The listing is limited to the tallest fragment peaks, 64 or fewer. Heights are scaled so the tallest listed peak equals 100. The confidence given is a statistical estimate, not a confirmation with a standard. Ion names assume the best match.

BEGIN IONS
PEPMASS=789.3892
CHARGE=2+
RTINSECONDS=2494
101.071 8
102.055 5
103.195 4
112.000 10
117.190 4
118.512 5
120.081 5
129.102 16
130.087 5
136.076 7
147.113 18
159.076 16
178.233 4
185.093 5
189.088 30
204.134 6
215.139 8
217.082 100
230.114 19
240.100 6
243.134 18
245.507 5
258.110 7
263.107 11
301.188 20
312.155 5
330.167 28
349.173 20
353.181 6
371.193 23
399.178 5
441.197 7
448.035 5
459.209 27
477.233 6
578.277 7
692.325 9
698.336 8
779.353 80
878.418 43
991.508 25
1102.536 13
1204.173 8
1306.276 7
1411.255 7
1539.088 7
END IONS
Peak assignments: 147.113 (y1 +K), 349.173 (y3 +SD), 477.233 (y4 +Q), 578.277 (y5 +T), 692.325 (y6 +N), 779.353 (y7 +S), 878.418 (y8 +V), 991.508 (y9 +L), 217.082 (b2 +SE), 330.167 (b3 +L), 459.209 (b4 +E), 129.102 (y1-H2O), 130.087 (y1-NH3), 1102.536 (y10-NH3), 312.155 (b3-H2O), 441.197 (b4-H2O), 189.088 (a2), 215.139 (int EL-CO), 230.114 (int TQ), 240.100 (int EQ-H2O), 243.134 (int EL), 258.110 (int EQ), 353.181 (int LEQ-H2O), 371.193 (int LEQ), 101.071 (imm(Q)), 102.055 (imm(E))
Leading candidate: SELEQLVSNTQSDK - very high
Formula: C64H108N18O28 | Monoisotopic mass: 1576.7580 Da | Mass error: +3.7 ppm | Bond coverage: 11 of 13 | Source protein: Phosphoenolpyruvate-protein phosphotransferase (ptsI, S5ZX53) | Position in protein: 55-68 | Neutral mass: 1576.764 Da

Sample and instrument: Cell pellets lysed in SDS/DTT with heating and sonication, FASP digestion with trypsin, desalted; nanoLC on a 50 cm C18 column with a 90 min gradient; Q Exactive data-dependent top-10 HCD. The proteins had been digested by trypsin. Instrument used: Q Exactive.